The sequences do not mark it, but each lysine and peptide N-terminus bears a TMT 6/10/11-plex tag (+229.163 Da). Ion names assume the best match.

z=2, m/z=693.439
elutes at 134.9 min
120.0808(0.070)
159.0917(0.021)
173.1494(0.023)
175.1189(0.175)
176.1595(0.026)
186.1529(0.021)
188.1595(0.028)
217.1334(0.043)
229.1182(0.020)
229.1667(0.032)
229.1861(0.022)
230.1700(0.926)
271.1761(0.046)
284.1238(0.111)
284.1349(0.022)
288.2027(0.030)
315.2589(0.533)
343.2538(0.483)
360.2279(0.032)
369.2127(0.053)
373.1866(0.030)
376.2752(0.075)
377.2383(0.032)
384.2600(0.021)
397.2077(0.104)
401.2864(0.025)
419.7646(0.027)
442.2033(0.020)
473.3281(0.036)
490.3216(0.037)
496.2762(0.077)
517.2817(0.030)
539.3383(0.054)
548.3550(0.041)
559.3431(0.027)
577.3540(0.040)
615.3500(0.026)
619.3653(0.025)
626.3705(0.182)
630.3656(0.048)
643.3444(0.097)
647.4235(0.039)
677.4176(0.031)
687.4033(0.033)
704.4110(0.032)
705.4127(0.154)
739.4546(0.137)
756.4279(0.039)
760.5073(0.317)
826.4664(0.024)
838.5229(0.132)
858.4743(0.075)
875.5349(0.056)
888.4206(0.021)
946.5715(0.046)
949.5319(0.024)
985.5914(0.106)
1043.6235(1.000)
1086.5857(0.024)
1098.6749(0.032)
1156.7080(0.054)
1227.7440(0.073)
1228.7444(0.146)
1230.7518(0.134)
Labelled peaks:
1043.6235 y9+
230.1700 tag ion
315.2589 a1+
343.2538 b1+
760.5073 y6+
626.3705 b4+
175.1189 y1+
739.4546 b5+
838.5229 b6+
284.1238 int PAD
985.5914 b7+
397.2077 int PADI
643.3444 int PADIVF
496.2762 int PADIV
120.0808 immonium F
875.5349 y7+
946.5715 y8+
271.1761 y2-NH3+
548.3550 y4+
647.4235 y5+
1098.6749 b8+
360.2279 int IVF
288.2027 y2+
401.2864 y3+
384.2600 y3-NH3+
229.1182 int DI
Match: IPADIVFIIR 99%
Monoisotopic mass: 1384.8645 Da | Cleavages seen: 9 of 9 | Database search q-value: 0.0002 | Observed mass: 1384.863 Da | Stretches of unproven order: none

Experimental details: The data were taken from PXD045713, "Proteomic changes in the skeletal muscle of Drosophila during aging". The sample analysed here came from Drosophila melanogaster. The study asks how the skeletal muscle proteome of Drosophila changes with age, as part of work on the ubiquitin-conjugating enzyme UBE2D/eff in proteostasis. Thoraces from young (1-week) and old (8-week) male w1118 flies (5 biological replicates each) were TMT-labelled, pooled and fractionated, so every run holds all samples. The protease here was trypsin. Precursors were fragmented using HCD; instrument: Orbitrap Fusion.